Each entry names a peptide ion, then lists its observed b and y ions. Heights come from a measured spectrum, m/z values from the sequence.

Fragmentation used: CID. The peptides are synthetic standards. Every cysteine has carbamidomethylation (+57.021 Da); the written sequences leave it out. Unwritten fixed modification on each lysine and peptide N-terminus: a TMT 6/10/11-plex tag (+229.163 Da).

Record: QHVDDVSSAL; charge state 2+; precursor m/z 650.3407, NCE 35
377.203 [80] (y4)
412.709 [520] (b5^2)
462.243 [1000] (b6^2)
495.288 [80] (b2)
505.759 [920] (b7^2)
549.275 [320] (b8^2)
584.793 [720] (b9^2)
594.356 [240] (b3)
709.383 [120] (b4)
824.410 [160] (b5)
923.478 [480] (b6)
1010.510 [120] (b7)

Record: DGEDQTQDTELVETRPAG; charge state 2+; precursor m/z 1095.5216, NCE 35
345.197 [490] (b1)
400.230 [20] (y4)
402.219 [30] (b2)
486.261 [10] (y9^2)
501.278 [380] (y5)
531.261 [140] (b3)
594.299 [10] (y11^2)
630.321 [200] (y6)
646.288 [1000] (b4)
708.852 [30] (y13^2)
729.389 [110] (y7)
772.881 [50] (y14^2)
774.347 [200] (b5)
830.395 [50] (y15^2)
842.473 [310] (y8)
875.394 [100] (b6)
923.427 [110] (y17^2)
971.516 [110] (y9)
973.961 [520] (b15^2)
1003.453 [130] (b7)
1022.487 [40] (b16^2)
1058.006 [110] (b17^2)
1072.563 [1000] (y10)
1118.480 [780] (b8)
1187.590 [120] (y11)
1219.528 [60] (b9)
1315.649 [60] (y12)
1348.570 [220] (b10)
1416.697 [140] (y13)
1461.654 [160] (b11)
1544.755 [480] (y14)
1560.723 [230] (b12)
1659.782 [110] (y15)
1689.765 [220] (b13)
1788.825 [20] (y16)
1790.813 [30] (b14)
1845.846 [850] (y17)

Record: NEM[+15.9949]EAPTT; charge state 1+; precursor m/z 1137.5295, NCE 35
344.213 [20] (b1)
473.256 [140] (b2)
620.291 [60] (b3)
749.334 [400] (b4)
820.371 [1000] (b5)
917.424 [30] (b6)
1018.471 [210] (b7)

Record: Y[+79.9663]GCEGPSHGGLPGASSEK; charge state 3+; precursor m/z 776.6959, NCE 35
376.276 [120] (y1)
452.750 [90] (y7^2)
473.200 [70] (b1)
505.318 [40] (y2)
509.293 [20] (y8^2)
530.221 [20] (b2)
537.803 [20] (y9^2)
566.314 [30] (y10^2)
592.350 [70] (y3)
599.234 [90] (b8^2)
627.744 [80] (b9^2)
634.843 [50] (y11^2)
656.255 [350] (b10^2)
678.359 [30] (y12^2)
679.382 [140] (y4)
690.252 [60] (b3)
712.797 [710] (b11^2)
726.886 [80] (y13^2)
750.419 [440] (y5)
755.397 [620] (y14^2)
761.323 [100] (b12^2)
789.834 [30] (b13^2)
807.441 [80] (y6)
819.295 [140] (b4)
819.918 [50] (y15^2)
825.353 [100] (b14^2)
868.869 [20] (b15^2)
876.316 [90] (b5)
899.933 [20] (y16^2)
904.494 [1000] (y7)
912.385 [20] (b16^2)
928.444 [40] (y17^2)
973.369 [20] (b6)
976.906 [40] (b17^2)
1017.578 [30] (y8)
1060.401 [30] (b7)
1074.599 [50] (y9)
1131.621 [120] (y10)
1197.460 [20] (b8)
1311.503 [10] (b10)
1424.587 [40] (b11)